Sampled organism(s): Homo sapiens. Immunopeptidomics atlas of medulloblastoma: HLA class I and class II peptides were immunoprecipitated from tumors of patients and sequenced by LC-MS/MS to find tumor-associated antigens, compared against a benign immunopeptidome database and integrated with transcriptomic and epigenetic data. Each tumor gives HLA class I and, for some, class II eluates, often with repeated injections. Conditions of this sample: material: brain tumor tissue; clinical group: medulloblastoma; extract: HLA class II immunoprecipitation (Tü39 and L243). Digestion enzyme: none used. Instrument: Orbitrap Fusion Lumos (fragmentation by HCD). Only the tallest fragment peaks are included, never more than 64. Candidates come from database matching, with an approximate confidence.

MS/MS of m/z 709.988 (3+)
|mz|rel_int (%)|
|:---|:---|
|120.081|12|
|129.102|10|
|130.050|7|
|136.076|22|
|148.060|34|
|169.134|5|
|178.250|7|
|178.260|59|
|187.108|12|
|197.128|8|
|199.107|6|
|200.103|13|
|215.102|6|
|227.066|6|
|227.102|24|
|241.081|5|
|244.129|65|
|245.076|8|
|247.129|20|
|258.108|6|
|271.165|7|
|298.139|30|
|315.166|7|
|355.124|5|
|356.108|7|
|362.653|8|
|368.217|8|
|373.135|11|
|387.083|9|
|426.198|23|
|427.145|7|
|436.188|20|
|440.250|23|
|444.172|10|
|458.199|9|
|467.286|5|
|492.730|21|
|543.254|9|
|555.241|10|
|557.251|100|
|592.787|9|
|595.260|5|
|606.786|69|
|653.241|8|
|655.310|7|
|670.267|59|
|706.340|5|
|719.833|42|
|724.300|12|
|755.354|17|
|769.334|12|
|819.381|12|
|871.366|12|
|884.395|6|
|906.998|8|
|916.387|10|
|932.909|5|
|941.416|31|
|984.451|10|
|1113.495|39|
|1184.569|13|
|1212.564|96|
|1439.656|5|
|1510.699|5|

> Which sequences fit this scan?
REGDHEFLEVPEAQEDVE
Certainty: secure

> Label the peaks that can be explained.
557.251 (b9++), 1212.564 (b10), 606.786 (b10++), 670.267 (int(PEAQED)), 719.833 (b12++), 1113.495 (b9), 148.060 (y1), 941.416 (b16++), 298.139 (int(PEA)), 227.102 (int(PE)), 426.198 (int(PEAQ)), 492.730 (b8++), 436.188 (b7++), 247.129 (y2), 755.354 (b13++), 1184.569 (a10), 200.103 (int(AQ)), 871.366 (b7), 187.108 (int(DV-CO)), 819.381 (b14++), 724.300 (b6), 120.081 (imm(F)), 373.135 (int(QED)), 444.172 (int(AQED)), 984.451 (b8), 555.241 (int(PEAQE)), 916.387 (y8), 458.199 (b4), 362.653 (b6++), 197.128 (int(VP)), 245.076 (int(ED)), 130.050 (y1-H2O), 655.310 (b11++), 227.066 (int(ED-H2O)), 199.107 (int(PE-CO)), 258.108 (int(QE)), 884.395 (y15-H2O++), 215.102 (int(DV)), 169.134 (int(VP-CO)), 595.260 (b5), 355.124 (int(QED-H2O)), 932.909 (b16-NH3++)